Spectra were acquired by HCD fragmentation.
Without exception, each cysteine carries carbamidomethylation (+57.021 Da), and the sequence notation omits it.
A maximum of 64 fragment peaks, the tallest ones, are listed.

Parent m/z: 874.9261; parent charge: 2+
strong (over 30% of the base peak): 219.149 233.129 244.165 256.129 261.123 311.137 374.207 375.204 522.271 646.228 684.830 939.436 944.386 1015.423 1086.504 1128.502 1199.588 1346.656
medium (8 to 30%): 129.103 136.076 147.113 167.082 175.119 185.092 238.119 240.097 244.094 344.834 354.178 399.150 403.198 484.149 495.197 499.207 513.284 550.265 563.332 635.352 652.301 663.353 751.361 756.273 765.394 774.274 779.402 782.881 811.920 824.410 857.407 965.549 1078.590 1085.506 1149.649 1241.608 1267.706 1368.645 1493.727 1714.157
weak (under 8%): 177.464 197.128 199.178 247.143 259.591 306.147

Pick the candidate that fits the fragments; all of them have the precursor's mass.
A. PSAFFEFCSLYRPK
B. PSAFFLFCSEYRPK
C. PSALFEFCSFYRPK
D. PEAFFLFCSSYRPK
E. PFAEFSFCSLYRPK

B
For the b and y ions, the match counts are 11 for A, 15 for B, 7 for C, 3 for D and 3 for E.

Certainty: secure
Peak identities: y1-H2O = 129.103 | imm Y = 136.076 | y1 = 147.113 | b2-H2O = 167.082 | b2 = 185.092 | b3-H2O = 238.119 | y2 = 244.165 | b3 = 256.129 | internal-SAF = 306.147 | a4 = 375.204 | b4 = 403.198 | a5 = 522.271 | b5 = 550.265 | y4 = 563.332 | a6 = 635.352 | b6 = 663.353 | y6 = 779.402 | y12++ = 782.881 | y7 = 939.436 | y8 = 1086.504 | y9 = 1199.588 | y10 = 1346.656 | y11 = 1493.727